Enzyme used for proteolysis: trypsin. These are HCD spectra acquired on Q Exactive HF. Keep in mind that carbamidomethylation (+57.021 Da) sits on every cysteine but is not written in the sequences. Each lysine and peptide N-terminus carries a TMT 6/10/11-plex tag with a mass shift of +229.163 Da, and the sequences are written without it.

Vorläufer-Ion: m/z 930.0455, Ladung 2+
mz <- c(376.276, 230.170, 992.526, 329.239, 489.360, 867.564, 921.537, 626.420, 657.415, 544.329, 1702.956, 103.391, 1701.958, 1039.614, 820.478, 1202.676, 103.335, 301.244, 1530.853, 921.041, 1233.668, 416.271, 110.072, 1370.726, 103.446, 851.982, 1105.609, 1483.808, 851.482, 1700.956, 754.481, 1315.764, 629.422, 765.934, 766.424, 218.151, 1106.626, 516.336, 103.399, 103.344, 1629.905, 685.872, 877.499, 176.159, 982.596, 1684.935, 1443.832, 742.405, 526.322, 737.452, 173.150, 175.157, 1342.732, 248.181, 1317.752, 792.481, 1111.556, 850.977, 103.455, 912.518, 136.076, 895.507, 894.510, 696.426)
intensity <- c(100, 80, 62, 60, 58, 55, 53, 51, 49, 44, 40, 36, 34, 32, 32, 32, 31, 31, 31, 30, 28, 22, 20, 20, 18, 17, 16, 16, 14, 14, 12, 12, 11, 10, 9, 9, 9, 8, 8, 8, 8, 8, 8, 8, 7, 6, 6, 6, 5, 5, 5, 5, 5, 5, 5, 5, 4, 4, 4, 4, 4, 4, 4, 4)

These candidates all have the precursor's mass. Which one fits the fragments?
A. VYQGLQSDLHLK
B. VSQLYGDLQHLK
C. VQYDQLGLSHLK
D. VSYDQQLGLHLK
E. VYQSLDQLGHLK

The answer is B, VSQLYGDLQHLK. b and y ions matched: 11 for A, 25 for B, 11 for C, 13 for D and 13 for E.

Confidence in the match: 0.99
Peak labels:
- 376.276: y1
- 489.360: y2
- 626.420: y3
- 754.481: y4
- 867.564: y5
- 982.596: y6
- 1039.614: y7
- 1202.676: y8
- 1315.764: y9
- 1443.832: y10
- 1530.853: y11
- 765.934: y11(2+)
- 329.239: b1
- 416.271: b2
- 544.329: b3
- 657.415: b4
- 820.478: b5
- 877.499: b6
- 992.526: b7
- 1105.609: b8
- 1233.668: b9
- 1370.726: b10
- 685.872: b10(2+)
- 1483.808: b11
- 742.405: b11(2+)
- 737.452: y4-NH3
- 526.322: b3-H2O
- 301.244: a1
- 516.336: a3
- 629.422: a4
- 792.481: a5
- 1342.732: a10
- 921.041: parent-H2O(2+)
- 921.537: parent-NH3(2+)
- 110.072: imm H
- 136.076: imm Y
- 230.170: tag ion